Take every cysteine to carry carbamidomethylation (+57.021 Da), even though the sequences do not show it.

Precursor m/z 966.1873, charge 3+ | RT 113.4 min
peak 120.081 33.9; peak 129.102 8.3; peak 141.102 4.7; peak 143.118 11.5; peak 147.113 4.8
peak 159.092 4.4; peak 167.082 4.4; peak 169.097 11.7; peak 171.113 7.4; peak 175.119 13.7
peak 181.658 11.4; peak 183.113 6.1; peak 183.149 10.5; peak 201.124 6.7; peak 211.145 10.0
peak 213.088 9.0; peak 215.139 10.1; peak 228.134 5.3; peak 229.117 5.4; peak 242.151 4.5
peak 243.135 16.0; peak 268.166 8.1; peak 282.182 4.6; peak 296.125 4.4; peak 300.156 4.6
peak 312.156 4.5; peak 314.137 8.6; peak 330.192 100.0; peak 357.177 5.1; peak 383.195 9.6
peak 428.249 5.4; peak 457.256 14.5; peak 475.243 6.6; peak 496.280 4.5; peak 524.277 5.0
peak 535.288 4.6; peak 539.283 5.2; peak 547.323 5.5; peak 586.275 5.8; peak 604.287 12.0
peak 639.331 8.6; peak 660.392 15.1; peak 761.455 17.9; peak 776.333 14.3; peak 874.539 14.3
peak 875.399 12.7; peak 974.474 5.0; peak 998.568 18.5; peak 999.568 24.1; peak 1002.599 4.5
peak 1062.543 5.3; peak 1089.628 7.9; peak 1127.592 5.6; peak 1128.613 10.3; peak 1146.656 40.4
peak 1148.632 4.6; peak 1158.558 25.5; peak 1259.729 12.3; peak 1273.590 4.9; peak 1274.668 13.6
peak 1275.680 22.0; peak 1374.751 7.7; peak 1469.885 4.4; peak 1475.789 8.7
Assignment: IEIADVDSTGLPDTPLLGSQLTLTATVR (90%)
Formula: C126H214N32O45 | Intensity explained: 27% | Bond coverage: 11 of 27 | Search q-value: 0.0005 | Protein: Glycogen phosphorylase (glgP, P9WMW1) | Taxon: Mycobacterium tuberculosis | Neutral mass: 2895.540 Da | Residues whose order the peaks leave open: I1-E2, I3-V6, D7-T14, P15-L16, T22-L23, T24-V27
Fragment ions:
y1: 175.119
a2: 215.139
b2: 243.135
internal-GLP: 268.166
internal-PDT-18: 296.125
internal-IAD: 300.156
internal-PDT: 314.137
internal-GLPD: 383.195
b5-18: 524.277
y5: 547.323
y7: 761.455
y8: 874.539
y9: 1002.599
y10: 1089.628
y22^2: 1128.613
y11: 1146.656
y12: 1259.729
y14: 1469.885

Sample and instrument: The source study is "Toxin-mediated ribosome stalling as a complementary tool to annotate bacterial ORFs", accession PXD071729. Taxon: Mycobacterium tuberculosis H37Rv. Proteins were subjected to digestion with trypsin. Instrument: Orbitrap Eclipse.